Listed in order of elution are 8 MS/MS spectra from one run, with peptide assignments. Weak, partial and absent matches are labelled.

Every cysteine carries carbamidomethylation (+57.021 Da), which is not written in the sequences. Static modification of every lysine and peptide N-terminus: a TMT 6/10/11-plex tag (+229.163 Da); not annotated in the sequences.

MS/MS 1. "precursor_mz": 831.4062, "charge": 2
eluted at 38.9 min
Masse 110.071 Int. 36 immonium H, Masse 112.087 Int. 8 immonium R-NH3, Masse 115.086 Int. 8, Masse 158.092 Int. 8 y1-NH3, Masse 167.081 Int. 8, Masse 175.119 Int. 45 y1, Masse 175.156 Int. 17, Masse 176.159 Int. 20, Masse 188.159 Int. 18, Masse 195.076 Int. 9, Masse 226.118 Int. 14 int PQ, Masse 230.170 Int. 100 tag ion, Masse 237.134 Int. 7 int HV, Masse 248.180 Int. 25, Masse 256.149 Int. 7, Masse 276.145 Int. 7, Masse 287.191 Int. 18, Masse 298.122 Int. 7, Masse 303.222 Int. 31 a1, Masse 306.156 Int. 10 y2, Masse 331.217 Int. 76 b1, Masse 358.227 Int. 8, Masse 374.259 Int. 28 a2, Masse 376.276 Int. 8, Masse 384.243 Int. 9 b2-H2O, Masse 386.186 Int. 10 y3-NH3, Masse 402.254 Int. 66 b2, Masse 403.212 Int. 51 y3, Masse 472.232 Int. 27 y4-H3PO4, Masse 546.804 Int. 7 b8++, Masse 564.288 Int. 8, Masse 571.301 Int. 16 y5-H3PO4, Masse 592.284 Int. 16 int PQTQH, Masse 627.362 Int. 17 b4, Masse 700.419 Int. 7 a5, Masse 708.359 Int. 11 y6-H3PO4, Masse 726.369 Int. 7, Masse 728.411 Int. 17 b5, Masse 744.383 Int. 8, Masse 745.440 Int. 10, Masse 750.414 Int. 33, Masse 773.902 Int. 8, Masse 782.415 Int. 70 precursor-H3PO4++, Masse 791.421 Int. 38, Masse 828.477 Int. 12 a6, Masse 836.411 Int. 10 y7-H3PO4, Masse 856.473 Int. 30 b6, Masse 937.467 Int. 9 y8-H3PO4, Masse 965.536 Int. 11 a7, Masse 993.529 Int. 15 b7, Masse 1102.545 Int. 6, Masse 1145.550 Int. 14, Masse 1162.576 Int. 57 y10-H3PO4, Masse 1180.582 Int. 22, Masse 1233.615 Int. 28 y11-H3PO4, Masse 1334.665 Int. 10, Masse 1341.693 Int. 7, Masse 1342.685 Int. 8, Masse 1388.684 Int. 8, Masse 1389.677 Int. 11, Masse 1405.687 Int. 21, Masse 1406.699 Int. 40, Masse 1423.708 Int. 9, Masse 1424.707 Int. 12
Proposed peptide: TAPQTQHVS(+79.97)PMR
Estimated confidence: 0.99
Lower-ranked matches: n/a
Monoisotopic mass: 1660.7959 Da
Mass error: +1.2 ppm
Measured neutral mass: 1660.798 Da

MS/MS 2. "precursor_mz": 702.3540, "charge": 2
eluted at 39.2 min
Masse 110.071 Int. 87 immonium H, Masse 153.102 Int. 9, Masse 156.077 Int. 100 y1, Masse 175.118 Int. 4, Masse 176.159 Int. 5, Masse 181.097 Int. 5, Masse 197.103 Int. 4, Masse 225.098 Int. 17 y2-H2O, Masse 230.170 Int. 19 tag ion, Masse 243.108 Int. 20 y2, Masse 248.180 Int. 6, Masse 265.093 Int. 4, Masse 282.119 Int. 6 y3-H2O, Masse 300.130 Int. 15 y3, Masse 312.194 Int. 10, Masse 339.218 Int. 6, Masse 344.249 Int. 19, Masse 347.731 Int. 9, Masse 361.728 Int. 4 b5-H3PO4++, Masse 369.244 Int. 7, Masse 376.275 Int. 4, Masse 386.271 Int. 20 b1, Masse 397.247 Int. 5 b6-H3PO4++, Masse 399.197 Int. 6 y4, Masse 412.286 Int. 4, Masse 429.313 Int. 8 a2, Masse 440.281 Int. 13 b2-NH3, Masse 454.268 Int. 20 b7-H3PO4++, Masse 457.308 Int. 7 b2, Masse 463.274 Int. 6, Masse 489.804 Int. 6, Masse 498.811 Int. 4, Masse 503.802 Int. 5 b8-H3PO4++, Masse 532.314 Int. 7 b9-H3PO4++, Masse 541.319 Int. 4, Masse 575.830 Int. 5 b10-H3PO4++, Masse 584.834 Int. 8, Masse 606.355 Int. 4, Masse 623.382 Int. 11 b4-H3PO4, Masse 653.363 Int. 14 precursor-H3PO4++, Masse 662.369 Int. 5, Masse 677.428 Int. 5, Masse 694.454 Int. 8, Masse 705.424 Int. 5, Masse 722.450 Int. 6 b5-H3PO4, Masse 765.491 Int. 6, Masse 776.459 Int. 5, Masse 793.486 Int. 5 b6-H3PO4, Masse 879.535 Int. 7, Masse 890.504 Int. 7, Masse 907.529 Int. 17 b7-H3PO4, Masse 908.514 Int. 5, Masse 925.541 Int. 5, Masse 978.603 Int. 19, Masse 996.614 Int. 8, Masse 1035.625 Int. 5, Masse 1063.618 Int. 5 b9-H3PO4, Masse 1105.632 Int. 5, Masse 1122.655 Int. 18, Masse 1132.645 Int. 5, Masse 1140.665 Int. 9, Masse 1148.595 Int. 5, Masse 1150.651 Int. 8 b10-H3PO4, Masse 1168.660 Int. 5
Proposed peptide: RAPS(+79.97)VANVGSH
Estimated confidence: 0.99
Lower-ranked matches: n/a
Monoisotopic mass: 1402.6921 Da
Mass error: +0.9 ppm
Measured neutral mass: 1402.693 Da

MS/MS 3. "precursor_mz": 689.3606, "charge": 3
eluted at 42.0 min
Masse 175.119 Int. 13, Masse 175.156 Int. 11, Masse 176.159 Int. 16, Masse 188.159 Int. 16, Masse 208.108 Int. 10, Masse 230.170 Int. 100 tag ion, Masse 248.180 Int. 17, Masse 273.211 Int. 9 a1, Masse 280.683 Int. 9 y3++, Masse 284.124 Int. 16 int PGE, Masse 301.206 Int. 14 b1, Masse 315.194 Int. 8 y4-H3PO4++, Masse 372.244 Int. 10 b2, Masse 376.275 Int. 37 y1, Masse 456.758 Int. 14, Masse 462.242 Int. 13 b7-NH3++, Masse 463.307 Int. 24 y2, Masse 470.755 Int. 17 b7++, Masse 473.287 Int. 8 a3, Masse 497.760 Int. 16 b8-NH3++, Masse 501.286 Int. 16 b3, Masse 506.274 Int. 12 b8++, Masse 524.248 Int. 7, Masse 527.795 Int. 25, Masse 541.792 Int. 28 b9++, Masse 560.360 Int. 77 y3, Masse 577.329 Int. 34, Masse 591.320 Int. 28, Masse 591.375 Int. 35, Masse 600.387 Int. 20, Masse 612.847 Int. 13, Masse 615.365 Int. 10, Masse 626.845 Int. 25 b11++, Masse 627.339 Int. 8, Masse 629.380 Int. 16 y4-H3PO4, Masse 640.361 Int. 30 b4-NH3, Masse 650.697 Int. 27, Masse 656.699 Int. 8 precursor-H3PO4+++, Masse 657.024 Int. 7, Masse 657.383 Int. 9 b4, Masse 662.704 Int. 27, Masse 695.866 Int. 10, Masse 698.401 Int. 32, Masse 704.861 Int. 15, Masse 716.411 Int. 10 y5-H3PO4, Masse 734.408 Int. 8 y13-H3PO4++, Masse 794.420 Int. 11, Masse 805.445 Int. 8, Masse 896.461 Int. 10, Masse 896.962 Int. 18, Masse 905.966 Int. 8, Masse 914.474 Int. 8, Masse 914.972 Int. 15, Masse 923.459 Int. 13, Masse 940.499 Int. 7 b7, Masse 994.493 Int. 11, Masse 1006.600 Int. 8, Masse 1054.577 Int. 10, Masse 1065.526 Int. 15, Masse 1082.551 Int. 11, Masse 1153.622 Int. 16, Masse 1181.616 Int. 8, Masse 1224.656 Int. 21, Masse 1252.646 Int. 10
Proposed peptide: AAERPGEAAVASS(+79.97)PSK
Estimated confidence: 0.98
Lower-ranked matches: n/a
Monoisotopic mass: 2065.0611 Da
Mass error: -0.5 ppm
Measured neutral mass: 2065.060 Da

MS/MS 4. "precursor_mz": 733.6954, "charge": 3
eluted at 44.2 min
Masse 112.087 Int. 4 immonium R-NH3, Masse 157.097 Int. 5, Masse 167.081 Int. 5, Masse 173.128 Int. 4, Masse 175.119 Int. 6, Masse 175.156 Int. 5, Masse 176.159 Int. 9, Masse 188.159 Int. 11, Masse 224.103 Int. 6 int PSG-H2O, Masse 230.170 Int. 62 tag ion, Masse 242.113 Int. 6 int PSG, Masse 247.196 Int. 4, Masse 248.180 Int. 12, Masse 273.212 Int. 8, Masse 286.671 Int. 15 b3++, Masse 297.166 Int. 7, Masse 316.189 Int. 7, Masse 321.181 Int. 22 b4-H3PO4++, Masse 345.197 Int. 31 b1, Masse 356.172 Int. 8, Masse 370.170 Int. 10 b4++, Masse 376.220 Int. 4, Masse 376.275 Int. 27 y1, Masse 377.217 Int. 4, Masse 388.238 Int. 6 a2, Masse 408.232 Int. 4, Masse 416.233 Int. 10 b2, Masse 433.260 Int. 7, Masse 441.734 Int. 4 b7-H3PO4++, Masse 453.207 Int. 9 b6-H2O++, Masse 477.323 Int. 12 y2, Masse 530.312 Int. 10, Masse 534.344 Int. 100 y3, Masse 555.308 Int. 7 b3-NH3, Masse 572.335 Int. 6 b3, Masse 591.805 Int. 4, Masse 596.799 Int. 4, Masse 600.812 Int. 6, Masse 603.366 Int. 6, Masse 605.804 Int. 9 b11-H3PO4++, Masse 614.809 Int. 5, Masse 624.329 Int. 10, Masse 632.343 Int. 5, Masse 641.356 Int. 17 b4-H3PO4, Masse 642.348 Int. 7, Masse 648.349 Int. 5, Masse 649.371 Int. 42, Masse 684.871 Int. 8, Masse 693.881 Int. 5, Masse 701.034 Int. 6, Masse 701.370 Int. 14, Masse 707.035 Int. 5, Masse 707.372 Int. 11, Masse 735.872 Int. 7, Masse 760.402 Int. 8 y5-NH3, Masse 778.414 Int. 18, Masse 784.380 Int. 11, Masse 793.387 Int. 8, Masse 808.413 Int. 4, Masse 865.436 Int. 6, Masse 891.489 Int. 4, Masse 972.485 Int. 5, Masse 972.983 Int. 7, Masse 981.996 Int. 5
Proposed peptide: DARS(+79.97)PSGPSGSLENGTK selected as M+1
Estimated confidence: 0.60
Lower-ranked matches: n/a
Measured neutral mass: 2198.064 Da (M+1 peak)

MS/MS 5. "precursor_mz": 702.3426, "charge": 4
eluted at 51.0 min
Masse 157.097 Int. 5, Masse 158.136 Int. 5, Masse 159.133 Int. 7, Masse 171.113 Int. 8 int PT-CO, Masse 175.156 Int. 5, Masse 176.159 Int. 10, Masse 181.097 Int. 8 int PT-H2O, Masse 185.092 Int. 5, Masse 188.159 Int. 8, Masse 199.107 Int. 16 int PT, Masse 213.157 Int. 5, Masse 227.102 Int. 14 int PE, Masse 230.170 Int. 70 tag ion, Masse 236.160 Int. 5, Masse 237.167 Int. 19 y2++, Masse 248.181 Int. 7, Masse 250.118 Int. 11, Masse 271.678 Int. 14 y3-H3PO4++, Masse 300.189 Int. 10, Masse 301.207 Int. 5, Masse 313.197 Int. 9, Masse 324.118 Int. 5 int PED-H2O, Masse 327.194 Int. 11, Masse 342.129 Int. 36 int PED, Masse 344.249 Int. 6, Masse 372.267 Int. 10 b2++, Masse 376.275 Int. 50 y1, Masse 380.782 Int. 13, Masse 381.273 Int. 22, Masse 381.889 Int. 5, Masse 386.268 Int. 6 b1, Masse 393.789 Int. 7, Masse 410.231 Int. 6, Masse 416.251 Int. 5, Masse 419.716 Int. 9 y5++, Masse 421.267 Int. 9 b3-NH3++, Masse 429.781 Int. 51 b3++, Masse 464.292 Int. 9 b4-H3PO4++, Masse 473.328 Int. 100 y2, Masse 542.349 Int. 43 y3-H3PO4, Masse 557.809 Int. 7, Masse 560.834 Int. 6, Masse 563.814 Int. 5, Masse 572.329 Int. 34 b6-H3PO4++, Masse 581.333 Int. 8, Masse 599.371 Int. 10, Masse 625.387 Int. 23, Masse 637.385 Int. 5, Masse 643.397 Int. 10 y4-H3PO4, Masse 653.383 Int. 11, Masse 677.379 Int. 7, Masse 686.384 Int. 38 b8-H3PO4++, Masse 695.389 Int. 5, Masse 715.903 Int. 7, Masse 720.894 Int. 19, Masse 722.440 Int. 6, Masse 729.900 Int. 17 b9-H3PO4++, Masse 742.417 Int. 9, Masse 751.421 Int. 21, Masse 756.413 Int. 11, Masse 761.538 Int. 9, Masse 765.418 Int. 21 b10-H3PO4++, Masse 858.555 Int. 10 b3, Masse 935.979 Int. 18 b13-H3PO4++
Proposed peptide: RKN(+0.98)S(+79.97)TDLDSAPEDPTS(+79.97)PK
Estimated confidence: 0.70
Lower-ranked matches: n/a
Measured neutral mass: 2805.341 Da

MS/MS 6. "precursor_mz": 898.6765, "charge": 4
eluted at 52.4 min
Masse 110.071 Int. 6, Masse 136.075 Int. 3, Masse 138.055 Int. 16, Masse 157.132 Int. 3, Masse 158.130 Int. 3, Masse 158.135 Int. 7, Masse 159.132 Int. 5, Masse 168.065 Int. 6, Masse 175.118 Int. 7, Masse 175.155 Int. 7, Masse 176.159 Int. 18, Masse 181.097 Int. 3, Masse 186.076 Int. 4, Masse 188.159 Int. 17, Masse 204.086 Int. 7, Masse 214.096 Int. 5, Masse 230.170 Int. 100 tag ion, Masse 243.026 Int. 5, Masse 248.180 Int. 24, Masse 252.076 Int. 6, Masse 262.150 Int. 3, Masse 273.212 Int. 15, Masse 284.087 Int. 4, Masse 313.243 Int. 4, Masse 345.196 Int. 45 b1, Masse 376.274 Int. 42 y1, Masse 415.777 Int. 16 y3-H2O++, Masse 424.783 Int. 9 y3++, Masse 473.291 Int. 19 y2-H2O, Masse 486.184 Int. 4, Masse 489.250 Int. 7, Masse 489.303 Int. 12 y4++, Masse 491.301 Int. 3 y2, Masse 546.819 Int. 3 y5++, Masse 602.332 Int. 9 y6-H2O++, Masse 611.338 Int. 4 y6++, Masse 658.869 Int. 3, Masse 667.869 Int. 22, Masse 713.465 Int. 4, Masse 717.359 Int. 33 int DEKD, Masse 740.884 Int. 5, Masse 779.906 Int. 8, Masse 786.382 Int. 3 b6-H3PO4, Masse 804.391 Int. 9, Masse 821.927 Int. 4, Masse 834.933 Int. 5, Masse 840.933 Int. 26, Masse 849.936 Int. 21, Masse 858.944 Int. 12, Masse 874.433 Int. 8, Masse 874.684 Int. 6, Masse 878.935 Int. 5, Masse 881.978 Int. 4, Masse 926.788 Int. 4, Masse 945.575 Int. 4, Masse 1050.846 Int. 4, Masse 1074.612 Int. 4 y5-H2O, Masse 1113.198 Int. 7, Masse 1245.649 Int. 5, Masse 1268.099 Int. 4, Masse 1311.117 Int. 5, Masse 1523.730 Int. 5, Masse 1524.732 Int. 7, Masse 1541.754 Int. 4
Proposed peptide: N(+0.98)GS(+79.97)LDSPGKQDTEEDEEEDEKDK
Estimated confidence: 0.90
Lower-ranked matches: n/a
Monoisotopic mass: 3590.6808 Da
Mass error: -1.1 ppm
Measured neutral mass: 3590.677 Da

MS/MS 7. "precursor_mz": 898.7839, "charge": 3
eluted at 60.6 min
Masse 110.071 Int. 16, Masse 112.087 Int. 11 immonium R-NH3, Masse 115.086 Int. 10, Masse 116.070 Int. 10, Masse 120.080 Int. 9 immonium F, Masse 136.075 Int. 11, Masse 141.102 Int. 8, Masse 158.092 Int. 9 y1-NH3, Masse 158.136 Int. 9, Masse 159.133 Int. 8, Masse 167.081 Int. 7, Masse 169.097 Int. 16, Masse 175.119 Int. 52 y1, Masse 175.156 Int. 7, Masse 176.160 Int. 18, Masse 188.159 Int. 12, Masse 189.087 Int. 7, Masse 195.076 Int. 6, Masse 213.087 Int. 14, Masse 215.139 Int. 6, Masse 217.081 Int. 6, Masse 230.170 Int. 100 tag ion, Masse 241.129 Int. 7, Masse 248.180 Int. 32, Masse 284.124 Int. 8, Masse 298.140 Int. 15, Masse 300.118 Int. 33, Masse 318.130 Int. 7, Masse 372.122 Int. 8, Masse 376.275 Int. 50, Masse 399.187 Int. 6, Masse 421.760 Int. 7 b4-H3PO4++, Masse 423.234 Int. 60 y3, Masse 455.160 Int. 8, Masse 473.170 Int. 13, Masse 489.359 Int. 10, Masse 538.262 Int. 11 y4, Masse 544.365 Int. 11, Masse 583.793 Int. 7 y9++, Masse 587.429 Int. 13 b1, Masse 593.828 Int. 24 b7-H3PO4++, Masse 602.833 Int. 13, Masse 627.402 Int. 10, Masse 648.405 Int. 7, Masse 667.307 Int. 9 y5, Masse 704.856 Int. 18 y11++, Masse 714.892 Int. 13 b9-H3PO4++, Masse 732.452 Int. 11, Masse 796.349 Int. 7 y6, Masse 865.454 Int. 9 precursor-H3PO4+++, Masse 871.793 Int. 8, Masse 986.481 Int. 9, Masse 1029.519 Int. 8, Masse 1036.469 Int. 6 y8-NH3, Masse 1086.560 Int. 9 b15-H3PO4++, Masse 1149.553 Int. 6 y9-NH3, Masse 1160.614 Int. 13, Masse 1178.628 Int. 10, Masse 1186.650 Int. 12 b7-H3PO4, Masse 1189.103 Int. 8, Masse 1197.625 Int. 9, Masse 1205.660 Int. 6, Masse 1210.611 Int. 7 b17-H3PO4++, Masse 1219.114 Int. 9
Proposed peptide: KGES(+79.97)QTDIEITREEDFTR selected as M+2
Estimated confidence: 0.95
Lower-ranked matches: n/a
Monoisotopic mass: 2691.3159 Da
Measured neutral mass: 2693.330 Da (M+2 peak)

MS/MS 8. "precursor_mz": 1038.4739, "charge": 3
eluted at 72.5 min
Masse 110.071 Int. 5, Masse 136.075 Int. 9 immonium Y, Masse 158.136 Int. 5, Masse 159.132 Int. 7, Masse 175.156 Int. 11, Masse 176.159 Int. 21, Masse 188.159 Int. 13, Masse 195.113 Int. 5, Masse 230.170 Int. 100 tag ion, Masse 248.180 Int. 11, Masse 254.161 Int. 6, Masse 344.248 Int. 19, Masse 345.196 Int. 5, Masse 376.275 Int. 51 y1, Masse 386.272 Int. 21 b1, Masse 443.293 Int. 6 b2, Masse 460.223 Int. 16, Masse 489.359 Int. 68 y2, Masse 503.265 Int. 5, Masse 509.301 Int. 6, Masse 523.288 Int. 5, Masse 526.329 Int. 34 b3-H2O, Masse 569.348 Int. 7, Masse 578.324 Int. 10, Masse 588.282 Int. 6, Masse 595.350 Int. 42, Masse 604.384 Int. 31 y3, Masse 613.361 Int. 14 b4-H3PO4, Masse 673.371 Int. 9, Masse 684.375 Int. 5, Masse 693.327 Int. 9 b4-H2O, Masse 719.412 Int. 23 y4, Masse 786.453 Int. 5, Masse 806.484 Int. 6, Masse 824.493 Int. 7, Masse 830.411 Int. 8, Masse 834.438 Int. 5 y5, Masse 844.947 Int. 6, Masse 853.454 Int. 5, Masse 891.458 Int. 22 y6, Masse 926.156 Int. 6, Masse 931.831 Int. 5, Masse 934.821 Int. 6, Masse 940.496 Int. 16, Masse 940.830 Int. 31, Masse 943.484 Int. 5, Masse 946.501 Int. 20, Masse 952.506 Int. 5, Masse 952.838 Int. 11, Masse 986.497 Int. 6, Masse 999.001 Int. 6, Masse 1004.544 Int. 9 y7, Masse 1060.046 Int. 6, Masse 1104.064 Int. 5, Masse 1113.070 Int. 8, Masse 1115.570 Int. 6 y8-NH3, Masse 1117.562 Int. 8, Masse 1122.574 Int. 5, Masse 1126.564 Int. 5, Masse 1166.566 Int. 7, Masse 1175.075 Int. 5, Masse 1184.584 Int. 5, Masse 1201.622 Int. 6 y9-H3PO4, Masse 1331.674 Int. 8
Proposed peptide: RGTS(+79.97)PRPPEGGLGY(+79.97)S(+79.97)QLGDDDLK
Estimated confidence: 0.40
Lower-ranked matches: RGT(+79.97)S(+79.97)PRPPEGGLGYS(+79.97)QLGDDDLK, 0.40; RGT(+79.97)SPRPPEGGLGY(+79.97)S(+79.97)QLGDDDLK, 0.05
Measured neutral mass: 3112.400 Da

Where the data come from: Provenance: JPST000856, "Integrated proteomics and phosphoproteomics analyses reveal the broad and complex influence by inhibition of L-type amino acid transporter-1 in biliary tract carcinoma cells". Sample origin: Homo sapiens. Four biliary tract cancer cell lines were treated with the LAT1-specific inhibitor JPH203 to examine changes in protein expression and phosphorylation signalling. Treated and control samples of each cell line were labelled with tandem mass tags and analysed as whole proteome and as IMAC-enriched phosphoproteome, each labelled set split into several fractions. Digestion: trypsin. Measured on Q Exactive.